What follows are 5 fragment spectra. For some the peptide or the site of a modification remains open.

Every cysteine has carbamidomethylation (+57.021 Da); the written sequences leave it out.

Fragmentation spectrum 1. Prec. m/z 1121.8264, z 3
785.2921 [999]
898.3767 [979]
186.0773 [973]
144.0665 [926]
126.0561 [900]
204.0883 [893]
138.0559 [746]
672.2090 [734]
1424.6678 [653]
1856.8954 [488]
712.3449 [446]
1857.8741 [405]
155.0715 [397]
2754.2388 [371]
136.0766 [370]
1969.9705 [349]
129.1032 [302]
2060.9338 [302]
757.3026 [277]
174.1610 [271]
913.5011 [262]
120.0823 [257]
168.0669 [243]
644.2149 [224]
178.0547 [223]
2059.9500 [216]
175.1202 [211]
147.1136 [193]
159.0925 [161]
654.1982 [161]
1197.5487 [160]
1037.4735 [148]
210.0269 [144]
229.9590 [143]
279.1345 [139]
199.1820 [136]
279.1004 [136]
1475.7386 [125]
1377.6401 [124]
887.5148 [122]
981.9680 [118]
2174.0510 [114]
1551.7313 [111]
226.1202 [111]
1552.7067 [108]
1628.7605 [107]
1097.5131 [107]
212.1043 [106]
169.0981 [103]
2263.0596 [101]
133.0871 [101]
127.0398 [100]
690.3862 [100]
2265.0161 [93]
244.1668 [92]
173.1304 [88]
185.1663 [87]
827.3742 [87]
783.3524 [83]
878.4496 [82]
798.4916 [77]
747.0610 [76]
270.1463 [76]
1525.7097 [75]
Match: unknown

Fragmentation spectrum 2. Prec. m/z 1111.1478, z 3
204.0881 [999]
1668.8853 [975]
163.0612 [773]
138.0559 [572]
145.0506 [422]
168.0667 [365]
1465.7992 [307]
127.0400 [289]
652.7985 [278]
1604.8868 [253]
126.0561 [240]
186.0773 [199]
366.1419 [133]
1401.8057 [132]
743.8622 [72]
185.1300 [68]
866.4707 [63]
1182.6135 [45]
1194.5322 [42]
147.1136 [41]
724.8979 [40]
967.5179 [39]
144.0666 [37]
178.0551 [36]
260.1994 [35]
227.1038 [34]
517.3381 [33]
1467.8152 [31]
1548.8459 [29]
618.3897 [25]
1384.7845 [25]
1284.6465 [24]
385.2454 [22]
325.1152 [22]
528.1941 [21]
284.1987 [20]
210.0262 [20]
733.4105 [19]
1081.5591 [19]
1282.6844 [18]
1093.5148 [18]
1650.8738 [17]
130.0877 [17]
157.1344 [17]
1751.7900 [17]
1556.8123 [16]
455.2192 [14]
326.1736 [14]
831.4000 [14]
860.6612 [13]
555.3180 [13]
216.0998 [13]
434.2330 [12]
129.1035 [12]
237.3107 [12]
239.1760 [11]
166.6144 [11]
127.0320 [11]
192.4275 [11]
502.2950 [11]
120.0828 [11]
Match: LAVTN(HexNAc2Hex9)TTM(ox)TGTVLK at M+1 (0.90)
What each peak is:
129.1035 y1-H2O
130.0877 y1-NH3
138.0559 oxonium HexNAc fragment
144.0666 oxonium HexNAc fragment
147.1136 y1
157.1344 a2
168.0667 oxonium HexNAc-2H2O
185.1300 b2
186.0773 oxonium HexNAc-H2O
204.0881 oxonium HexNAc
216.0998 internal-TN
260.1994 y2
284.1987 b3
366.1419 oxonium HexHexNAc
385.2454 b4
517.3381 y5
528.1941 oxonium Hex2HexNAc
618.3897 y6
733.4105 Y0^2+
831.4000 b8-NH3
866.4707 y8
967.5179 y9
1081.5591 y10
1182.6135 y11
1465.7992 Y0
1668.8853 Y1

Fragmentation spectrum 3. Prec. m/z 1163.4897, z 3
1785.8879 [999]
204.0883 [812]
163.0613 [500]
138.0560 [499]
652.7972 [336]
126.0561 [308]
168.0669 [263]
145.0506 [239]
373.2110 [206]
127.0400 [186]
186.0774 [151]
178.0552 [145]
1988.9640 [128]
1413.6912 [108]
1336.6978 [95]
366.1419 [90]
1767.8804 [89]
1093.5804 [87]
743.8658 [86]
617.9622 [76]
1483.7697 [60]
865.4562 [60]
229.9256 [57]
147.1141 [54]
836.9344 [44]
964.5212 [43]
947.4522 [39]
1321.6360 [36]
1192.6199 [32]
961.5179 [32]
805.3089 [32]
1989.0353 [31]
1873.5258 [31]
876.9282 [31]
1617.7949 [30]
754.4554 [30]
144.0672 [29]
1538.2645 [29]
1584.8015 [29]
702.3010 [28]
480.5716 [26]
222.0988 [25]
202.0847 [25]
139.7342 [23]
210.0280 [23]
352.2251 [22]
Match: N(HexNAc2Hex8)STFGSVEVHNLQPEK (0.90)
What each peak is:
138.0560 oxonium HexNAc fragment
144.0672 oxonium HexNAc fragment
147.1141 y1
168.0669 oxonium HexNAc-2H2O
186.0774 oxonium HexNAc-H2O
202.0847 b2
204.0883 oxonium HexNAc
366.1419 oxonium HexHexNAc
373.2110 y3
865.4562 y7
964.5212 y8
1093.5804 y9
1192.6199 y10
1336.6978 y12
1413.6912 b13
1483.7697 y13
1584.8015 y14
1785.8879 Y0
1988.9640 Y1

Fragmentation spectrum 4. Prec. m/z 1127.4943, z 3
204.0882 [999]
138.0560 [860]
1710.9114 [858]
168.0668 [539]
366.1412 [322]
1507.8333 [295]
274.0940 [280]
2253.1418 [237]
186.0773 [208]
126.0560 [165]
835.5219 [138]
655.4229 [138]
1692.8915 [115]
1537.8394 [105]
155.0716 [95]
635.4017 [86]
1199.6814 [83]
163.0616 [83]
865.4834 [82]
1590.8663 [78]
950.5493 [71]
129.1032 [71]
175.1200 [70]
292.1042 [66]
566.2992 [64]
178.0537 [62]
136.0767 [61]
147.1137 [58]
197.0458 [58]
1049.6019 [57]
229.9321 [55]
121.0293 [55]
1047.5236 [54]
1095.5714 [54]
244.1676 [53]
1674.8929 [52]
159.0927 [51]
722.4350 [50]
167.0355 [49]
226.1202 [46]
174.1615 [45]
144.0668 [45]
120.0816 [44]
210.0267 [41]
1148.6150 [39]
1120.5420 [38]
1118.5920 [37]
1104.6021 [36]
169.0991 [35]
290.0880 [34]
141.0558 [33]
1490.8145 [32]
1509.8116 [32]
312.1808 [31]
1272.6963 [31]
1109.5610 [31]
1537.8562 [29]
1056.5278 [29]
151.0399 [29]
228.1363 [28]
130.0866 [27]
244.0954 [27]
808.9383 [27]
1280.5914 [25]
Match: NGSSIVDLSPLIHR plus an N-glycan near 1873 Da; its composition is open (0.90)
What each peak is:
138.0560 oxonium HexNAc fragment
144.0668 oxonium HexNAc fragment
168.0668 oxonium HexNAc-2H2O
175.1200 y1
186.0773 oxonium HexNAc-H2O
204.0882 oxonium HexNAc
274.0940 oxonium NeuAc-H2O
292.1042 oxonium NeuAc
312.1808 y2
366.1412 oxonium HexHexNAc
635.4017 y5
722.4350 y6
835.5219 y7
950.5493 y8
1507.8333 Y0
1710.9114 Y1

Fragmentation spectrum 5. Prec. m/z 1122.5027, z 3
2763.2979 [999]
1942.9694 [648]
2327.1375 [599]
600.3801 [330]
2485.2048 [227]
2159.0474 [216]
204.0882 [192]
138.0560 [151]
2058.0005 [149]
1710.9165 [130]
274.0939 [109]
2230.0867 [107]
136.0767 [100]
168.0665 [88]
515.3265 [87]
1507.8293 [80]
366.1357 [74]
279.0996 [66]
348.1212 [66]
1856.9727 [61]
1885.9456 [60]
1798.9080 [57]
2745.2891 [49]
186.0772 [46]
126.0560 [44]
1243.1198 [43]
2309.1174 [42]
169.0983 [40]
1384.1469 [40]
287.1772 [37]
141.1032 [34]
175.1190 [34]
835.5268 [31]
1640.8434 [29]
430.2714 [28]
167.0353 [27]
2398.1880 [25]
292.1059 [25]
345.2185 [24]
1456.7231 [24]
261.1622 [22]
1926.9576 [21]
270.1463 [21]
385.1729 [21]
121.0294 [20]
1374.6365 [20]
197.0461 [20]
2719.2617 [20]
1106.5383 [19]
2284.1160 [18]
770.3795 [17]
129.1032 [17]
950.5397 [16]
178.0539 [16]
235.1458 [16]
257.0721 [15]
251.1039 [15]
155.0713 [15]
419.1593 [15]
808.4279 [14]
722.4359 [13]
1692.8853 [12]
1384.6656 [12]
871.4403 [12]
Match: N(HexNAc3Hex5Fuc1NeuAc1)GSSIVDLSPLIHR at M+1 (0.90)
What each peak is:
138.0560 oxonium HexNAc fragment
168.0665 oxonium HexNAc-2H2O
175.1190 y1
186.0772 oxonium HexNAc-H2O
204.0882 oxonium HexNAc
261.1622 y4-NH3^2+
274.0939 oxonium NeuAc-H2O
292.1059 oxonium NeuAc
366.1357 oxonium HexHexNAc
722.4359 y6
835.5268 y7
950.5397 y8
1507.8293 Y0
1710.9165 Y1
1856.9727 Y1+Fuc

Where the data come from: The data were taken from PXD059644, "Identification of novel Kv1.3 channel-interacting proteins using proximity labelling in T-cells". This one is from Homo sapiens. Cleavage enzyme: trypsin. The data come from Q Exactive. Processing: isotope clusters collapsed and converted to charge 1; other peaks left as measured.